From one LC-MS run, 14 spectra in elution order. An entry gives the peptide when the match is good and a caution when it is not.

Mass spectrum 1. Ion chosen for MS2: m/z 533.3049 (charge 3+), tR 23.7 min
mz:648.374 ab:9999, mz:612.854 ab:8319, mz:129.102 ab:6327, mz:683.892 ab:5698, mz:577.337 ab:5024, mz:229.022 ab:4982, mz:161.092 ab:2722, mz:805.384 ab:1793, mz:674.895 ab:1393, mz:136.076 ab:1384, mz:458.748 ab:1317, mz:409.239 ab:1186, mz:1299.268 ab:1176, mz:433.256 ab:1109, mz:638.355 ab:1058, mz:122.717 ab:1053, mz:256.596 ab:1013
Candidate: KKAPGTKGTAAAAAAAAAA
Confidence: probable, 90%
Chemical formula: C68H120N22O22
Labelled peaks:
m/z 648.374: b15²⁺
m/z 612.854: b14²⁺
m/z 129.102: b2²⁺
m/z 683.892: b16²⁺
m/z 577.337: b13²⁺
m/z 161.092: y2

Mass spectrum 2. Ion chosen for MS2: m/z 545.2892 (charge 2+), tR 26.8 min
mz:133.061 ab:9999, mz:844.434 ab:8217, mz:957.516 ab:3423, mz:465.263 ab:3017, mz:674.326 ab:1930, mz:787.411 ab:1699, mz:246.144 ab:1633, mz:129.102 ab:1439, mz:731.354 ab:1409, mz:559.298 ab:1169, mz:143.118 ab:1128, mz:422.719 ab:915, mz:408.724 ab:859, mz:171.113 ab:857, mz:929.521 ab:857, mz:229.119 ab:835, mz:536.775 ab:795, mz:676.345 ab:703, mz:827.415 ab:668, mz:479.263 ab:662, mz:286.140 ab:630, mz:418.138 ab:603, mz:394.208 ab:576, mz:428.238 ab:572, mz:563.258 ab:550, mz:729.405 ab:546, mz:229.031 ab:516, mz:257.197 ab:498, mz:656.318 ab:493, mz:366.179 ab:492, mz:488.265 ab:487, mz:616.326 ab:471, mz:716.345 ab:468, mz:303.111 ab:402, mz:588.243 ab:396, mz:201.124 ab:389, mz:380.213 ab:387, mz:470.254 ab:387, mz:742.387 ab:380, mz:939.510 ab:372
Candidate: KKC[+57.0215]AADLGLN
Confidence: confident, 99%
Chemical formula: C45H80N14O15S
Labelled peaks:
m/z 133.061: y1
m/z 844.434: b8
m/z 957.516: b9
m/z 674.326: b6
m/z 787.411: b7
m/z 246.144: y2
m/z 559.298: b5
m/z 143.118: int. LG-CO
m/z 422.719: b8²⁺
m/z 171.113: int. LG
m/z 929.521: a9
m/z 229.119: y2-NH3
m/z 536.775: precursor-NH3²⁺
m/z 827.415: b8-NH3
m/z 479.263: b9²⁺
m/z 286.140: y3-NH3
m/z 418.138: int. C[+57.0215]AAD
m/z 394.208: b7²⁺
m/z 257.197: b2
m/z 656.318: b6-H2O
m/z 488.265: b4
m/z 303.111: int. C[+57.0215]AA
m/z 470.254: b4-H2O
m/z 939.510: b9-H2O

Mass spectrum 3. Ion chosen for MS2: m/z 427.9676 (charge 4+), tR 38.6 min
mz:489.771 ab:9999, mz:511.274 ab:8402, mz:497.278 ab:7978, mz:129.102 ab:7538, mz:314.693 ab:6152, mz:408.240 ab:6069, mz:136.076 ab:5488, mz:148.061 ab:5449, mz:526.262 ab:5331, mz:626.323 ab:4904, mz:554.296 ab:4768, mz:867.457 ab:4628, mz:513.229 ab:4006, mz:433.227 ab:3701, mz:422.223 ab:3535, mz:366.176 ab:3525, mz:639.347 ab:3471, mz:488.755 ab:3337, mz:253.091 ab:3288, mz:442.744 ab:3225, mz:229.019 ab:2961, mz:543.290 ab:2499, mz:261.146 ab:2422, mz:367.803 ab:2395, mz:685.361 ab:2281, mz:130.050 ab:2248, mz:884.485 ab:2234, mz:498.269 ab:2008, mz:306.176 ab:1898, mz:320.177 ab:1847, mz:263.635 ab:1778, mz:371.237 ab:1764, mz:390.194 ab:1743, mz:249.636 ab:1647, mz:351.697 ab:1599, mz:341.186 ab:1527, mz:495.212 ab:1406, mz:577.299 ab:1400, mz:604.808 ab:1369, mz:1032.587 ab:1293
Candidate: KEDQTEYLEERRI
Confidence: probable, 90%
Chemical formula: C72H117N21O27
Labelled peaks:
m/z 489.771: y7²⁺
m/z 408.240: y6²⁺
m/z 136.076: imm Y
m/z 554.296: y8²⁺
m/z 685.361: y5-NH3
m/z 351.697: y5²⁺

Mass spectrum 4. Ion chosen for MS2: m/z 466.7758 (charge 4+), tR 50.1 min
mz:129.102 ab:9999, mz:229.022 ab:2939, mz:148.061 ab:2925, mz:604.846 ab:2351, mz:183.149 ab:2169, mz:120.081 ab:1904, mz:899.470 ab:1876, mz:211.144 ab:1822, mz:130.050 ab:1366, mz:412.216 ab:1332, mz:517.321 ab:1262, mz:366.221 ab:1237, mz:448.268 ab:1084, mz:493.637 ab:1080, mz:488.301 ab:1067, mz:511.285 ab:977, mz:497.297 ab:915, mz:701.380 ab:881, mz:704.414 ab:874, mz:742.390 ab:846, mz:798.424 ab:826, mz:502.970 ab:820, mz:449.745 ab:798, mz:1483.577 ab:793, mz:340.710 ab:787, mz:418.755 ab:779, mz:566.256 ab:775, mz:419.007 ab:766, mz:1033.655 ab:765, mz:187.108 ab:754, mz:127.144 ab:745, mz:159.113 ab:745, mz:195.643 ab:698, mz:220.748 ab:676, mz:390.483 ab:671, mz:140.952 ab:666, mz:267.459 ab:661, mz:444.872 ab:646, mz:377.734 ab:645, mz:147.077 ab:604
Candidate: KSVNVKPLVTHRFPLE
Confidence: probable, 90%
Chemical formula: C86H142N24O22
Labelled peaks:
m/z 148.061: y1
m/z 604.846: y10²⁺
m/z 120.081: imm F
m/z 899.470: y7
m/z 130.050: y1-H2O
m/z 412.216: b4-NH3
m/z 511.285: b5-NH3
m/z 798.424: y6
m/z 502.970: b13³⁺

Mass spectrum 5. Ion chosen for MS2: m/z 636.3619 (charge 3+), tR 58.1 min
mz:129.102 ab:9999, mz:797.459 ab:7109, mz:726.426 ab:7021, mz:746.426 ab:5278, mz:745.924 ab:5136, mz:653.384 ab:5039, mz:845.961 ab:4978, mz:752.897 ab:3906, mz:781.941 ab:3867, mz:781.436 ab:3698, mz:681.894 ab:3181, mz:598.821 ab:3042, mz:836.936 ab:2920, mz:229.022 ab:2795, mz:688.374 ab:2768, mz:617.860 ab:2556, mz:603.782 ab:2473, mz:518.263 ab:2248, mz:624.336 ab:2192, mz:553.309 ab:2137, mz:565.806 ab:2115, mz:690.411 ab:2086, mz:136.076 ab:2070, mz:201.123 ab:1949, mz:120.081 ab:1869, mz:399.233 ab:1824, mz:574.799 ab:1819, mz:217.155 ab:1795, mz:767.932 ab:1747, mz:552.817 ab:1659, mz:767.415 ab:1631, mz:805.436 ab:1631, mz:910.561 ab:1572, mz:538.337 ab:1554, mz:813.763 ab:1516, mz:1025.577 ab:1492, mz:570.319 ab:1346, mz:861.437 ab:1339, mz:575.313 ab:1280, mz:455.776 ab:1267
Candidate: KKGNTALHIASLAGQAEVV
Confidence: probable, 90%
Chemical formula: C83H143N25O26
Labelled peaks:
m/z 129.102: b2²⁺
m/z 746.426: b15²⁺ iso1
m/z 745.924: b15²⁺
m/z 653.384: b13²⁺
m/z 845.961: b17²⁺
m/z 781.941: b16²⁺ iso1
m/z 781.436: b16²⁺
m/z 681.894: b14²⁺
m/z 617.860: b12²⁺
m/z 217.155: y2
m/z 552.817: b11-NH3²⁺

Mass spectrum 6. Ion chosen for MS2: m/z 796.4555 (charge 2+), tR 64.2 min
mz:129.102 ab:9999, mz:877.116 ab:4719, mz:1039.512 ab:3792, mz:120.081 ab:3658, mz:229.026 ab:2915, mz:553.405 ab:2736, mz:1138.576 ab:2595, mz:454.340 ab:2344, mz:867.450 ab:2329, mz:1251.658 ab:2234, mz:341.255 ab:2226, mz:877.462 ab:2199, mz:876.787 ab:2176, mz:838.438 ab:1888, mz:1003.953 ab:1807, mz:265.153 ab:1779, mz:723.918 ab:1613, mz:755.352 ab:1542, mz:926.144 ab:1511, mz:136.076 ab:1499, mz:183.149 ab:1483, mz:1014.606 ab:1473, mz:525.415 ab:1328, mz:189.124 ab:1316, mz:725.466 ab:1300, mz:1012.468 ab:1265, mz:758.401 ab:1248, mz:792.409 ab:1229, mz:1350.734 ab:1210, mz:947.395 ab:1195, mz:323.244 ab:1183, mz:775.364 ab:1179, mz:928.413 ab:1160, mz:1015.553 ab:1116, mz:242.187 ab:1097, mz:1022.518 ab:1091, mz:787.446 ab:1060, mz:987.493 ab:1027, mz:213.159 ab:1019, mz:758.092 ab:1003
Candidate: KLVLVGDGGTGKTTFV
Confidence: probable, 90%
Chemical formula: C72H122N18O22
Labelled peaks:
m/z 1039.512: y11
m/z 120.081: imm F
m/z 553.405: b5
m/z 1138.576: y12
m/z 454.340: b4
m/z 867.450: y9
m/z 1251.658: y13
m/z 341.255: b3
m/z 265.153: y2
m/z 525.415: a5
m/z 725.466: b7
m/z 1350.734: y14
m/z 323.244: b3-H2O
m/z 242.187: b2
m/z 787.446: precursor-H2O²⁺

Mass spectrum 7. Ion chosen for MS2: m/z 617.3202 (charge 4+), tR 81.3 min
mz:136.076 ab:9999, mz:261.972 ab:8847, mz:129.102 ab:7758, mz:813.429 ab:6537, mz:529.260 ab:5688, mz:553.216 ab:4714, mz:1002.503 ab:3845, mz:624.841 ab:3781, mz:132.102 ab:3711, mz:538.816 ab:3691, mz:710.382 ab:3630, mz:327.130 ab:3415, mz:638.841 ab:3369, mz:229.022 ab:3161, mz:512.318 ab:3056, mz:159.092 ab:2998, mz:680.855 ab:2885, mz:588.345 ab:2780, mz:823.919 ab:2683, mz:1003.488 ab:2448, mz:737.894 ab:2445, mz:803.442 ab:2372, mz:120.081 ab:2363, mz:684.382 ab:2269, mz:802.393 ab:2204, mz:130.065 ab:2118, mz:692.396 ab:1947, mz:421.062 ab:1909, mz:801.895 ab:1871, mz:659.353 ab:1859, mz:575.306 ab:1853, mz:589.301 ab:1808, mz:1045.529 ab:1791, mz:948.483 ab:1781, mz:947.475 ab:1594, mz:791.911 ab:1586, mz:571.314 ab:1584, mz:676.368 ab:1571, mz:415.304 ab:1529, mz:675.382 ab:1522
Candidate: KKHQILEQAVEDYAETVHQLS
Confidence: probable, 90%
Chemical formula: C108H172N30O36
Labelled peaks:
m/z 136.076: imm Y
m/z 129.102: b2²⁺
m/z 538.816: b9²⁺
m/z 710.382: b12²⁺
m/z 588.345: b10²⁺
m/z 791.911: b13²⁺

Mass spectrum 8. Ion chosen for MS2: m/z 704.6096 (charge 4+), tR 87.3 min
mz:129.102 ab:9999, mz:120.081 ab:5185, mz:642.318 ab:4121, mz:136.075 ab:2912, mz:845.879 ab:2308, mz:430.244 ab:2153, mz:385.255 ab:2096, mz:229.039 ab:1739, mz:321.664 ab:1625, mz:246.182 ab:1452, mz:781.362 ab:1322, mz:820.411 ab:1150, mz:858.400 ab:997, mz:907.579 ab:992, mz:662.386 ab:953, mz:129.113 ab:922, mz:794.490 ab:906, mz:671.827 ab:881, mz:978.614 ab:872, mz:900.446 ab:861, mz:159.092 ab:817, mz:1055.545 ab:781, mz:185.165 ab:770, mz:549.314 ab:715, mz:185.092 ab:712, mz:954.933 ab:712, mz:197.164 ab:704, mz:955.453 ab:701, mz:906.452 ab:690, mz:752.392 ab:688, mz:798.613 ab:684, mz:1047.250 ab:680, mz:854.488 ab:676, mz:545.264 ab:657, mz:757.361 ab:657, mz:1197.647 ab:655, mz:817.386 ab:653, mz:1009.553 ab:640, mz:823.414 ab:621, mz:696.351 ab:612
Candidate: KLADIDKDGM[+15.9949]LDDDEFALANHLIKV
Confidence: probable, 90%
Chemical formula: C123H199N31O42S
Labelled peaks:
m/z 120.081: imm F
m/z 845.879: b15²⁺
m/z 246.182: y2
m/z 781.362: b14²⁺
m/z 907.579: y8
m/z 794.490: y7
m/z 978.614: y9
m/z 954.933: b17²⁺

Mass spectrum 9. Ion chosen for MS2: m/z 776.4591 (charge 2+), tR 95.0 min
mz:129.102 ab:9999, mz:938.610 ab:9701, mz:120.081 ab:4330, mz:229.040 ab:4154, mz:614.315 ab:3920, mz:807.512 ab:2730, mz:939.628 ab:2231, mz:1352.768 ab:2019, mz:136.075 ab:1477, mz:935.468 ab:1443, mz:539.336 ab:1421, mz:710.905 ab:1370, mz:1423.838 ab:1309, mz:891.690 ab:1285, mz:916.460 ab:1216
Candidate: KAAVEDPRVLLLDL
Confidence: probable, 90%
Chemical formula: C70H122N18O21
Labelled peaks:
m/z 938.610: y8
m/z 614.315: b6
m/z 1352.768: y12
m/z 710.905: b13²⁺
m/z 1423.838: y13

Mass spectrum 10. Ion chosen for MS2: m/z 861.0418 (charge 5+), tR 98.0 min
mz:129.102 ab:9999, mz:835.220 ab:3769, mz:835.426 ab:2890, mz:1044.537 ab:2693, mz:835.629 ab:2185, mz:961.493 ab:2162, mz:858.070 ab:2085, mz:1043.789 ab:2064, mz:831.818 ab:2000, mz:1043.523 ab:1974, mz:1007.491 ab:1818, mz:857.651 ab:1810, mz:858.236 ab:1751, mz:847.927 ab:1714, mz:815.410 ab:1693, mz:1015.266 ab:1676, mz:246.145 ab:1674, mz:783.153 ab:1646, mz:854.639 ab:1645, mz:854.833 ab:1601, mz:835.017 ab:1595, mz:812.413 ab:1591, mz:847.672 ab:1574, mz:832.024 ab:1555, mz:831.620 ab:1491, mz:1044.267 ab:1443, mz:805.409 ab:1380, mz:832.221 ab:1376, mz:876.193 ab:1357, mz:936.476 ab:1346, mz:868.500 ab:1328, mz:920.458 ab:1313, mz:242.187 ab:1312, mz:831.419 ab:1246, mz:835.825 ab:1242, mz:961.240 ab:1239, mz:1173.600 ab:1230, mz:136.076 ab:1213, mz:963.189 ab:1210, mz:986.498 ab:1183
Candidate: KLVIIEGDLERTEERAELAESKC[+57.0215]SELEEELKNVTNNL
Confidence: possible, 60%
Other candidates: none of these (possible, 40%)
Labelled peaks:
m/z 1043.523: b27³⁺
m/z 857.651: precursor-NH3⁵⁺
m/z 246.145: y2
m/z 868.500: b8
m/z 242.187: b2
m/z 1173.600: y10

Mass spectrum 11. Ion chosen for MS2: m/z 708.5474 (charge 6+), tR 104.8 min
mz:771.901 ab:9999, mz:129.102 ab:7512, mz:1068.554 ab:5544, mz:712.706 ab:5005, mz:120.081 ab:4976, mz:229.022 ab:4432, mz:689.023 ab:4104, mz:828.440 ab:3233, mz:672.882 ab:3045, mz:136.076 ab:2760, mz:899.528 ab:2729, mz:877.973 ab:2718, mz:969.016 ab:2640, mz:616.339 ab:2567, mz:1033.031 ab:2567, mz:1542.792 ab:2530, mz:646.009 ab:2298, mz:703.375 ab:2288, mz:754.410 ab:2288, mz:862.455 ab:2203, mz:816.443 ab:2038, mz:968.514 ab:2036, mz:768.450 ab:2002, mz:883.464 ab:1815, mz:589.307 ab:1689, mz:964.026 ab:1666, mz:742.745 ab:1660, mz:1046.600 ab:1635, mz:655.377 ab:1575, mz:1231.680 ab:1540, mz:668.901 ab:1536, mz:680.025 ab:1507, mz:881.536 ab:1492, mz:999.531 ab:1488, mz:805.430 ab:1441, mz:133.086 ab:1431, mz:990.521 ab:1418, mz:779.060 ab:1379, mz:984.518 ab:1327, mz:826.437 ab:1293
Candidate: KAQTAPNKDVQREIADLGEALATAVIPQWQKDELRETL
Confidence: possible, 60%
Other candidates: none of these (possible, 40%)
Labelled peaks:
m/z 771.901: y12²⁺
m/z 1068.554: b20²⁺
m/z 712.706: b20³⁺
m/z 689.023: b19³⁺
m/z 828.440: y13²⁺
m/z 877.973: y14²⁺
m/z 969.016: b18²⁺ iso1
m/z 1033.031: b19²⁺
m/z 1542.792: y12
m/z 646.009: b18³⁺
m/z 968.514: b18²⁺
m/z 883.464: b16²⁺
m/z 589.307: b16³⁺
m/z 964.026: y16²⁺
m/z 999.531: y17²⁺
m/z 990.521: y17-H2O²⁺

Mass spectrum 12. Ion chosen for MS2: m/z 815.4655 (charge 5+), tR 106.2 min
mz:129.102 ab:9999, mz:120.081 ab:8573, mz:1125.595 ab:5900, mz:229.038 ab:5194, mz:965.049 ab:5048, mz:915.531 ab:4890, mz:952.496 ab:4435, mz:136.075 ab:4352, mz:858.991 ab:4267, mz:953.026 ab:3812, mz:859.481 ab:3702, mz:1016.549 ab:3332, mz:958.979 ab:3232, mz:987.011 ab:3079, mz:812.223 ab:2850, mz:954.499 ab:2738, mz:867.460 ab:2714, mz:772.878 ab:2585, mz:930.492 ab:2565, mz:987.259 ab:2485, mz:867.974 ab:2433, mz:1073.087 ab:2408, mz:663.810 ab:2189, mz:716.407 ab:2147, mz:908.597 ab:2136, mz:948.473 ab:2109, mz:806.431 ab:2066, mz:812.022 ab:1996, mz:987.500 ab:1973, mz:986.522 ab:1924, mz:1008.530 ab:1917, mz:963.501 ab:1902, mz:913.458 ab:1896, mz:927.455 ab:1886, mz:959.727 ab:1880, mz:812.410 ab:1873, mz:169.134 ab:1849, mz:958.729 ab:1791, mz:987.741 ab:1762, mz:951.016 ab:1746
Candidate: KVVKDTTRYQVLLDGLVLQGLYQLLEPRMIVRC[+57.0215]R
Confidence: possible, 60%
Other candidates: none of these (possible, 40%)
Labelled peaks:
m/z 965.049: b17²⁺
m/z 915.531: b16²⁺
m/z 136.075: imm Y
m/z 858.991: b15²⁺
m/z 1016.549: y16²⁺
m/z 867.460: y13²⁺
m/z 1073.087: y17²⁺
m/z 716.407: b12²⁺

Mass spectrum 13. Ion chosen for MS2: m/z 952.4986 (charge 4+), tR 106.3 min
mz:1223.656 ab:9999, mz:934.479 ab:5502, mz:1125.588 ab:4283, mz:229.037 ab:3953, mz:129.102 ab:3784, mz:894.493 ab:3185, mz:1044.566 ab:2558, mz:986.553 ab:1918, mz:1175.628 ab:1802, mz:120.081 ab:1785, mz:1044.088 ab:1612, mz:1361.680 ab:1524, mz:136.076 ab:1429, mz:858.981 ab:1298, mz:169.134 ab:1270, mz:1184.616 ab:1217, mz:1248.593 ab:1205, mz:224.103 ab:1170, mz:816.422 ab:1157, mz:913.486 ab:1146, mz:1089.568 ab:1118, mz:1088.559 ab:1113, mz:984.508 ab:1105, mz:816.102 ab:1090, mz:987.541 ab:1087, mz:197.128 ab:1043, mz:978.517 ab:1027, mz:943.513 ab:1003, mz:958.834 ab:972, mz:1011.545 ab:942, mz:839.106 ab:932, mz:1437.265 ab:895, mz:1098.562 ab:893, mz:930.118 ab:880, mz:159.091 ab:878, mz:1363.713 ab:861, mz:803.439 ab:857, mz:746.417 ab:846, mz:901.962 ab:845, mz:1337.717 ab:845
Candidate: KGQGVYLGMPGC[+57.0215]LPVYDALAGEFIRASGVEARQALL
Confidence: probable, 90%
Chemical formula: C170H272N46O49S2
Labelled peaks:
m/z 1223.656: y23²⁺
m/z 934.479: b9
m/z 1125.588: y21²⁺
m/z 894.493: y17²⁺
m/z 986.553: y19²⁺
m/z 120.081: imm F
m/z 1361.680: b13
m/z 136.076: imm Y
m/z 858.981: y16²⁺
m/z 169.134: int. PV-CO
m/z 1248.593: b12
m/z 1089.568: b11 iso1
m/z 1088.559: b11
m/z 816.102: y23³⁺
m/z 197.128: int. PV
m/z 1437.265: y27²⁺
m/z 803.439: b8
m/z 746.417: b7

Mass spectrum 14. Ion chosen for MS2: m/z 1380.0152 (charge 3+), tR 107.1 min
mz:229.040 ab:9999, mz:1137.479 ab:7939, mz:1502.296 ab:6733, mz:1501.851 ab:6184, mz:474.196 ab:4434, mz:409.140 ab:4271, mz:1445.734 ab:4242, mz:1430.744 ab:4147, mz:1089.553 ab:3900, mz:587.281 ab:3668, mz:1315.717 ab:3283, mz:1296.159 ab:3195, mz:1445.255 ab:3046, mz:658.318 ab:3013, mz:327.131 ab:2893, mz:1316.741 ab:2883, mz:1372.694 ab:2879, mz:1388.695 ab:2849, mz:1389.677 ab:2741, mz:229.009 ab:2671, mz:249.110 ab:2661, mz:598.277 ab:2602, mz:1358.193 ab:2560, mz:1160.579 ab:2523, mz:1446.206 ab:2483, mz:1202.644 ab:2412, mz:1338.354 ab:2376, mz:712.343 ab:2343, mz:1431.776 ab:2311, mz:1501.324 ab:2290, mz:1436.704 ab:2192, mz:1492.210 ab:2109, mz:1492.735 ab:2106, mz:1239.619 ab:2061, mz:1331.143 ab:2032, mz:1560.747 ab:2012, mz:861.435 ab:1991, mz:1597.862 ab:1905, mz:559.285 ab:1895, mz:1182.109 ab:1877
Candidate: KSYPGSQLDILIDQGKDDQFLLDGQLLPDNFIAAC[+57.0215]TE
Confidence: possible, 60%
Other candidates: none of these (possible, 40%)
Labelled peaks:
m/z 1137.479: y10
m/z 474.196: int. PDNF
m/z 409.140: y3
m/z 1430.744: b13
m/z 1089.553: b10
m/z 587.281: int. PDNFI
m/z 1315.717: b12
m/z 658.318: int. PDNFIA
m/z 327.131: int. PDN
m/z 249.110: y2
m/z 598.277: int. PGSQLD
m/z 1202.644: b11
m/z 1492.735: b27-NH3²⁺
m/z 861.435: b8

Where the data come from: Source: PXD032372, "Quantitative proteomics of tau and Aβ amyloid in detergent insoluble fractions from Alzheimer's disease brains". Biological source: Homo sapiens. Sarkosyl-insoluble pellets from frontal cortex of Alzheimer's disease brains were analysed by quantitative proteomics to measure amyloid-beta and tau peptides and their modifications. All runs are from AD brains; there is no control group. Conditions of this sample: material: frontal cortex; clinical group: Alzheimer's disease. The enzyme used for digestion was Lys-N. Mass spectrometer: Orbitrap Eclipse. Fragmentation method: HCD.